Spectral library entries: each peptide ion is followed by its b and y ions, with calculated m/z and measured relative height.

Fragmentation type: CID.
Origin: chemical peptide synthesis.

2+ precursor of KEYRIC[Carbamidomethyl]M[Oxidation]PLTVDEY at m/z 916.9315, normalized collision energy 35
```text
ion at 421.208, 22 <b3>
ion at 426.151, 43 <y3>
ion at 577.309, 109 <b4>
ion at 604.302, 65 <b9(2+)>
ion at 626.267, 65 <y5>
ion at 654.826, 217 <b10(2+)>
ion at 690.393, 174 <b5>
ion at 704.360, 261 <b11(2+)>
ion at 706.831, 43 <y11(2+)>
ion at 761.873, 652 <b12(2+)>
ion at 788.363, 43 <y12(2+)>
ion at 826.395, 1000 <b13(2+)>
ion at 836.404, 261 <y7>
ion at 850.424, 87 <b6>
ion at 852.884, 87 <y13(2+)>
ion at 983.439, 43 <y8>
ion at 997.459, 261 <b7>
ion at 1094.512, 22 <b8>
ion at 1143.470, 87 <y9>
ion at 1207.596, 261 <b9>
ion at 1256.554, 43 <y10>
ion at 1308.644, 87 <b10>
ion at 1407.712, 65 <b11>
ion at 1522.739, 22 <b12>
ion at 1575.718, 43 <y12>
ion at 1704.761, 43 <y13>
```

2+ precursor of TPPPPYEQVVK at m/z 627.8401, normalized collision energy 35
```text
ion at 199.108, 20 <b2>
ion at 296.160, 10 <b3>
ion at 431.737, 30 <y7(2+)>
ion at 480.263, 60 <y8(2+)>
ion at 528.790, 1000 <y9(2+)>
ion at 577.316, 110 <y10(2+)>
ion at 862.467, 20 <y7>
ion at 959.520, 60 <y8>
ion at 1056.572, 210 <y9>
```

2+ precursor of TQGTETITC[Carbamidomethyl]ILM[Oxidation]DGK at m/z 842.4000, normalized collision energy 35
```text
ion at 287.135, 20 <b3>
ion at 319.161, 70 <y3>
ion at 388.183, 30 <b4>
ion at 426.701, 20 <y7(2+)>
ion at 466.197, 200 <y4>
ion at 517.225, 50 <b5>
ion at 579.281, 240 <y5>
ion at 584.291, 20 <y10(2+)>
ion at 618.273, 30 <b6>
ion at 692.365, 120 <y6>
ion at 727.847, 90 <y13(2+)>
ion at 731.357, 80 <b7>
ion at 791.876, 30 <y14(2+)>
ion at 852.395, 210 <y7>
ion at 953.443, 1000 <y8>
ion at 992.435, 20 <b9>
ion at 1066.527, 290 <y9>
ion at 1105.519, 60 <b10>
ion at 1167.575, 370 <y10>
ion at 1218.604, 60 <b11>
ion at 1296.617, 180 <y11>
ion at 1365.639, 50 <b12>
ion at 1397.665, 60 <y12>
ion at 1454.687, 420 <y13>
ion at 1480.666, 60 <b13>
ion at 1537.687, 20 <b14>
```

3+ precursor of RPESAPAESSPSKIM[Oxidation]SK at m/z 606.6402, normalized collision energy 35
```text
ion at 234.145, 58 <y2>
ion at 254.161, 29 <b2>
ion at 271.140, 29 <b5(2+)>
ion at 311.683, 58 <y5(2+)>
ion at 319.666, 130 <b6(2+)>
ion at 355.199, 261 <y6(2+)>
ion at 381.180, 87 <y3>
ion at 383.204, 43 <b3>
ion at 403.726, 696 <y7(2+)>
ion at 419.706, 449 <b8(2+)>
ion at 447.242, 232 <y8(2+)>
ion at 463.222, 261 <b9(2+)>
ion at 470.236, 275 <b4>
ion at 490.758, 493 <y9(2+)>
ion at 494.264, 217 <y4>
ion at 506.738, 188 <b10(2+)>
ion at 541.273, 652 <b5>
ion at 555.279, 304 <y10(2+)>
ion at 590.798, 217 <y11(2+)>
ion at 598.781, 87 <b12(2+)>
ion at 622.359, 159 <y5>
ion at 638.326, 29 <b6>
ion at 639.324, 116 <y12(2+)>
ion at 662.828, 43 <b13(2+)>
ion at 674.842, 116 <y13(2+)>
ion at 709.391, 667 <y6>
ion at 719.370, 101 <b14(2+)>
ion at 792.888, 130 <b15(2+)>
ion at 806.444, 1000 <y7>
ion at 831.406, 29 <y16(2+)>
ion at 836.404, 145 <b16(2+)>
ion at 838.405, 638 <b8>
ion at 893.476, 101 <y8>
ion at 925.437, 116 <b9>
ion at 980.508, 174 <y9>
ion at 1012.469, 362 <b10>
ion at 1109.522, 29 <b11>
ion at 1196.554, 29 <b12>
```

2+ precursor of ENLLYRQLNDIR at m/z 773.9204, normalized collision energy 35
```text
ion at 288.203, 490 <y2>
ion at 357.177, 10 <b3>
ion at 630.357, 20 <y5>
ion at 709.399, 140 <y11(2+)>
ion at 758.416, 30 <y6>
ion at 789.425, 10 <b6>
ion at 1030.568, 10 <b8>
ion at 1144.611, 10 <b9>
ion at 1259.638, 1000 <b10>
ion at 1372.722, 40 <b11>
```

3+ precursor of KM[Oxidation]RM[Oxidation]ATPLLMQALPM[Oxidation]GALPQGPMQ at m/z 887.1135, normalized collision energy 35
```text
ion at 375.170, 30 <y3>
ion at 376.183, 20 <b6(2+)>
ion at 432.239, 60 <b3>
ion at 481.252, 20 <b8(2+)>
ion at 537.794, 50 <b9(2+)>
ion at 603.314, 90 <b10(2+)>
ion at 650.311, 10 <b5>
ion at 657.302, 380 <y6>
ion at 667.343, 50 <b11(2+)>
ion at 702.862, 140 <b12(2+)>
ion at 751.359, 90 <b6>
ion at 759.404, 580 <b13(2+)>
ion at 770.387, 70 <y7>
ion at 807.930, 10 <b14(2+)>
ion at 841.424, 30 <y8>
ion at 848.412, 20 <b7>
ion at 898.445, 10 <y9>
ion at 909.958, 10 <b16(2+)>
ion at 945.477, 120 <b17(2+)>
ion at 961.496, 10 <b8>
ion at 1002.019, 1000 <b18(2+)>
ion at 1050.545, 30 <b19(2+)>
ion at 1074.580, 30 <b9>
ion at 1114.575, 370 <b20(2+)>
ion at 1142.533, 460 <y11>
ion at 1191.612, 10 <b22(2+)>
ion at 1255.617, 60 <y12>
ion at 1257.132, 170 <b23(2+)>
ion at 1326.654, 30 <y13>
ion at 1454.713, 20 <y14>
ion at 1585.754, 20 <y15>
```

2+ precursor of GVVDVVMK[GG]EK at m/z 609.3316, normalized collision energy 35
```text
ion at 256.166, 90 <b3>
ion at 276.155, 280 <y2>
ion at 371.193, 270 <b4>
ion at 424.239, 80 <y6(2+)>
ion at 470.261, 530 <b5>
ion at 481.752, 50 <y7(2+)>
ion at 518.293, 480 <y3>
ion at 531.287, 800 <y8(2+)>
ion at 536.279, 20 <b9(2+)>
ion at 569.329, 330 <b6>
ion at 580.821, 570 <y9(2+)>
ion at 649.334, 880 <y4>
ion at 700.370, 250 <b7>
ion at 748.402, 1000 <y5>
ion at 847.471, 300 <y6>
ion at 942.508, 150 <b8>
ion at 962.498, 430 <y7>
ion at 1061.566, 110 <y8>
ion at 1071.550, 170 <b9>
```

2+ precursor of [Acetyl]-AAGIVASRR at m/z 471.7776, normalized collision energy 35
```text
ion at 175.119, 360 <y1>
ion at 185.092, 350 <b2>
ion at 242.114, 1000 <b3>
ion at 245.148, 20 <y4(2+)>
ion at 294.682, 150 <y5(2+)>
ion at 331.220, 30 <y2>
ion at 351.224, 110 <y6(2+)>
ion at 355.198, 540 <b4>
ion at 379.735, 210 <y7(2+)>
ion at 384.722, 30 <b8(2+)>
ion at 415.254, 300 <y8(2+)>
ion at 418.252, 90 <y3>
ion at 454.266, 350 <b5>
ion at 489.289, 160 <y4>
ion at 525.303, 40 <b6>
ion at 588.358, 320 <y5>
ion at 612.335, 30 <b7>
ion at 701.442, 20 <y6>
ion at 758.463, 50 <y7>
ion at 768.436, 520 <b8>
```